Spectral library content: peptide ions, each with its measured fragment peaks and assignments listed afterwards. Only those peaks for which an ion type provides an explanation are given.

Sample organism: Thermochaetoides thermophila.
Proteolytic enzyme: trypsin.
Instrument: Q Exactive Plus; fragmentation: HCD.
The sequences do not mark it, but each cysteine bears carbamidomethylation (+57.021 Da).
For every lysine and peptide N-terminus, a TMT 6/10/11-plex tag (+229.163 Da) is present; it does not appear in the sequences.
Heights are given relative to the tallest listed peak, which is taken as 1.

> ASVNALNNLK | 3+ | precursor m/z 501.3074
	200.139 <0.021> = internal-LN-CO
	228.134 <0.036> = internal-LN
	229.093 <0.046> = internal-NN
	230.170 <0.177> = intact tag
	301.206 <0.033> = b(1)+
	370.227 <0.022> = b(2)-H2O+
	376.275 <0.675> = y(1)+
	388.238 <0.123> = b(2)+
	459.312 <0.035> = a(3)+
	487.306 <0.239> = b(3)+
	489.359 <0.286> = y(2)+
	573.354 <0.038> = a(4)+
	586.375 <0.073> = y(3)-NH3+
	601.349 <0.820> = b(4)+
	603.402 <0.248> = y(3)+
	644.392 <0.187> = a(5)+
	655.359 <0.033> = b(5)-NH3+
	672.386 <1.000> = b(5)+
	700.418 <0.256> = y(4)-NH3+
	717.444 <0.392> = y(4)+
	757.476 <0.030> = a(6)+
	785.471 <0.187> = b(6)+
	813.502 <0.036> = y(5)-NH3+
	830.533 <0.021> = y(5)+
	899.513 <0.064> = b(7)+
	996.530 <0.023> = b(8)-NH3+
	1013.561 <0.030> = b(8)+
Conf.: 99%

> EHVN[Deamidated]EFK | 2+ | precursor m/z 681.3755
	110.071 <0.307> = immonium H
	230.170 <1.000> = intact tag
	331.217 <0.194> = a(1)+
	359.212 <0.496> = b(1)+
	376.275 <0.471> = y(1)+
	468.276 <0.126> = a(2)+
	496.270 <0.415> = b(2)+
	502.277 <0.187> = y(6)++
	523.343 <0.294> = y(2)+
	595.339 <0.300> = b(3)+
	652.387 <0.543> = y(3)+
	672.371 <0.219> = precursor-H2O++
	710.365 <0.566> = b(4)+
	767.411 <0.602> = y(4)+
	811.413 <0.090> = a(5)+
	839.408 <0.250> = b(5)+
	866.479 <0.424> = y(5)+
	986.478 <0.128> = b(6)+
Conf.: 99%

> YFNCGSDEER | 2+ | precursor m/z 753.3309
	102.055 <0.058> = immonium E
	112.087 <0.070> = immonium R-NH3
	158.092 <0.113> = y(1)-NH3+
	175.119 <0.723> = y(1)+
	230.170 <0.853> = intact tag
	245.076 <0.057> = internal-DE
	287.134 <0.105> = y(2)-NH3+
	304.161 <0.736> = y(2)+
	365.237 <0.288> = a(1)+
	393.232 <0.523> = b(1)+
	415.192 <0.060> = y(3)-H2O+
	433.203 <0.816> = y(3)+
	512.305 <0.098> = a(2)+
	531.205 <0.056> = y(4)-NH3+
	540.300 <0.260> = b(2)+
	548.231 <0.052> = y(4)+
	654.343 <0.336> = b(3)+
	692.283 <0.155> = y(6)+
	744.318 <0.181> = precursor-H2O++
	744.818 <0.465> = precursor-NH3++
	786.380 <0.116> = a(4)+
	814.374 <0.154> = b(4)+
	852.314 <0.154> = y(7)+
	871.392 <0.143> = b(5)+
	930.434 <0.094> = a(6)+
	949.330 <0.083> = y(8)-NH3+
	958.425 <0.207> = b(6)+
	966.354 <0.317> = y(8)+
	1056.431 <0.101> = b(7)-NH3+
	1073.454 <1.000> = b(7)+
	1113.424 <0.662> = y(9)+
	1185.472 <0.052> = b(8)-NH3+
	1202.496 <0.475> = b(8)+
	1303.543 <0.106> = a(9)+
	1331.530 <0.268> = b(9)+
Conf.: 99%

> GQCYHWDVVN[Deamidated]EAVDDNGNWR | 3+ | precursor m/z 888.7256
	110.071 <0.158> = immonium H
	136.075 <0.052> = immonium Y
	159.091 <0.094> = immonium W
	175.118 <0.044> = y(1)+
	230.170 <0.042> = intact tag
	245.076 <0.014> = internal-N[Deamidated]E
	302.112 <0.049> = internal-WD
	316.112 <0.014> = internal-N[Deamidated]EA
	401.180 <0.019> = internal-WDV
	415.249 <0.025> = b(2)+
	438.204 <0.244> = b(5)++
	439.171 <0.030> = internal-HWD
	531.244 <0.081> = b(6)++
	532.261 <0.016> = y(4)+
	547.282 <0.026> = a(3)+
	575.280 <0.122> = b(3)+
	588.253 <0.025> = y(10)++
	588.757 <1.000> = b(7)++
	629.279 <0.029> = y(5)-NH3+
	638.291 <0.230> = b(8)++
	646.304 <0.183> = y(5)+
	687.826 <0.061> = b(9)++
	710.348 <0.094> = a(4)+
	738.342 <0.317> = b(4)+
	744.305 <0.016> = y(6)-NH3+
	745.337 <0.058> = b(10)++
	761.331 <0.142> = y(6)+
	809.858 <0.022> = b(11)++
	847.407 <0.056> = a(5)+
	859.336 <0.015> = y(7)-NH3+
	875.402 <0.195> = b(5)+
	876.361 <0.062> = y(7)+
	975.423 <0.065> = y(8)+
	1046.463 <0.115> = y(9)+
	1157.494 <0.020> = y(10)-H2O+
	1175.504 <0.162> = y(10)+
	1272.522 <0.021> = y(11)-H2O+
	1273.507 <0.042> = y(11)-NH3+
	1290.532 <0.313> = y(11)+
	1389.599 <0.158> = y(12)+
	1488.663 <0.037> = y(13)+
	1489.668 <0.041> = b(10)+
	1603.702 <0.038> = y(14)+
Conf.: 99%